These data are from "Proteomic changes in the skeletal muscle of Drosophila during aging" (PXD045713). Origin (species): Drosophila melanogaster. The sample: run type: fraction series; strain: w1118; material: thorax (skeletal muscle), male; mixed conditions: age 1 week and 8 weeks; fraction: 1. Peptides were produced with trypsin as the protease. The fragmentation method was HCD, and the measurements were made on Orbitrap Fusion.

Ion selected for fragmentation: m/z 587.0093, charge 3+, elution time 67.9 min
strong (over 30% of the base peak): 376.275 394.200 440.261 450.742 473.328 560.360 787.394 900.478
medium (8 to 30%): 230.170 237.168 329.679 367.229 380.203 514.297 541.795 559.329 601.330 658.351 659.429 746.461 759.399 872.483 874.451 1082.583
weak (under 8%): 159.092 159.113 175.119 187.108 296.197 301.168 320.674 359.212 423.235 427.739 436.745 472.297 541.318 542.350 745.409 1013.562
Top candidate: [TMT6plex]-HFSGELLSVSPK[TMT6plex]
Assignment confidence: 0.99
Mass error: -1.2 ppm
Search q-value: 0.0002
Neutral mass: 1758.006 Da
Order not fixed by the main ion series: none
Peak identities: 159.113 internal-SV-CO, 187.108 internal-SV, 230.170 tag ion, 237.168 y2++, 301.168 b3++, 320.674 b4-H2O++, 329.679 b4++, 367.229 b1, 376.275 y1, 394.200 b5++, 450.742 b6++, 473.328 y2, 514.297 b2, 541.795 b8-H2O++, 542.350 y3-H2O, 560.360 y3, 601.330 b3, 658.351 b4, 659.429 y4, 746.461 y5, 759.399 a5, 787.394 b5, 872.483 a6, 900.478 b6, 1013.562 b7, 1082.583 b8-H2O